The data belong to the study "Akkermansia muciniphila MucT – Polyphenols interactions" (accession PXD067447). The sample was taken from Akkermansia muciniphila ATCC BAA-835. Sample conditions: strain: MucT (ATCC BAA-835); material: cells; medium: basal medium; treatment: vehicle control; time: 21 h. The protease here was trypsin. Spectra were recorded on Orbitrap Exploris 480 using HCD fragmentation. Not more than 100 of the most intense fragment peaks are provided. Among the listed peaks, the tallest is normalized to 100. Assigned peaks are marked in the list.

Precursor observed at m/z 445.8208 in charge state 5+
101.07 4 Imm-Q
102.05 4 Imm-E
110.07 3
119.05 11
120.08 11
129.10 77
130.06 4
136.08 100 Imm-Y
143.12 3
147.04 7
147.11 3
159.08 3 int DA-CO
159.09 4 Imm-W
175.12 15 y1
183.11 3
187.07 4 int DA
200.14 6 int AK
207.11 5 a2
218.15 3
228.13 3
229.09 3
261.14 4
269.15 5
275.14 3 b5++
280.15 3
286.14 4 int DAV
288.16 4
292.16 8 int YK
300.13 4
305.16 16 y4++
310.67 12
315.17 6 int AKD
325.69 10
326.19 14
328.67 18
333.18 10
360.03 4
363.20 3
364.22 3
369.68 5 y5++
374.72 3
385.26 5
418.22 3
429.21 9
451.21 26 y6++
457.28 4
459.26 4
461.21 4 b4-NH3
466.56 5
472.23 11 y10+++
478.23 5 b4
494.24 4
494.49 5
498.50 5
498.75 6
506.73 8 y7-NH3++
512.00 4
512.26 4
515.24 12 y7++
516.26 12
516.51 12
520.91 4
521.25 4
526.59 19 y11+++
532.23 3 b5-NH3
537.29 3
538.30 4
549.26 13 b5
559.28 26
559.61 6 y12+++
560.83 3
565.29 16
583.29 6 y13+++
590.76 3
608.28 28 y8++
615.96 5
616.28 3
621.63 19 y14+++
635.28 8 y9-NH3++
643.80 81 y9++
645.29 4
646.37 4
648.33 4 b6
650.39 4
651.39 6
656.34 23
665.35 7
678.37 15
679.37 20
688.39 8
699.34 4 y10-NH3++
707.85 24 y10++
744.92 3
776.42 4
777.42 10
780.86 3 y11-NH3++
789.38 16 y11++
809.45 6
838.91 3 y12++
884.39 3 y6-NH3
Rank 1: YAKDAVYKAWQYEYRDR
Assignment confidence: very strong
Lower-ranked matches: -
Molecular formula: C103H145N27O29 | Monoisotopic mass: 2224.0702 Da | Mass error: -1.1 ppm | Bonds covered: 12 of 16 | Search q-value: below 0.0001 | Organism: Akkermansia muciniphila | Measured neutral mass: 2224.068 Da | Residues whose order the peaks leave open: Y1-K3, Y14-D16
Likely co-fragmented peptide: FRNFLPPESAR, 3+, precursor 445.24. Ions: b3 418.22, y5 559.28, b4 565.29, y6 656.34, b5 678.37